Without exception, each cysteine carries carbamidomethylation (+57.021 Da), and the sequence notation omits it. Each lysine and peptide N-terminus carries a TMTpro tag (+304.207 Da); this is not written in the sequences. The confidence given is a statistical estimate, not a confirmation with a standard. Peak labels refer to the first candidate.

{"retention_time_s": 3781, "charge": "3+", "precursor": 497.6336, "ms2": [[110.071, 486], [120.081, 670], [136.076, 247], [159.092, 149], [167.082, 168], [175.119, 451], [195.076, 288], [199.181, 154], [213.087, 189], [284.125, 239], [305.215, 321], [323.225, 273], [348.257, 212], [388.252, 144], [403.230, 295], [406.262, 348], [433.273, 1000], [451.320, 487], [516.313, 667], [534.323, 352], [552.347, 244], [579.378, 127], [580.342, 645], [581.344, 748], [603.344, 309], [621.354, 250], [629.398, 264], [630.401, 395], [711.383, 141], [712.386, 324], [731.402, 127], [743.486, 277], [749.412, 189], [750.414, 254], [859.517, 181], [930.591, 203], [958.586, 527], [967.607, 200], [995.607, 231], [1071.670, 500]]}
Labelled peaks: 175.119: y1, 305.215: cleaved tag, 403.230: y3, 406.262: b1, 516.313: y4, 534.323: b2, 603.344: b3-H2O, 621.354: b3, 629.398: y5, 731.402: b4-H2O, 749.412: b4
Best candidate: TQSQLLIIDR [very high]
Calculated mass: 1489.8789 Da | Matched intensity: 27% | Bonds covered: 8 of 9 | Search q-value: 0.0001 | From protein: Syntaxin binding protein 3 (Stxbp3, Q99PV2)

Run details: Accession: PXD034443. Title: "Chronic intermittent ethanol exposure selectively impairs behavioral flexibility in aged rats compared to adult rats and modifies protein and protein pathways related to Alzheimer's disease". The material is from Rattus norvegicus. Experimental condition: material: hippocampus; time: aged (70 weeks old at start); tmt mix: ethanol gavage and water gavage rats; fraction: 3. The protease here was trypsin. The measurements were made on Q Exactive HF.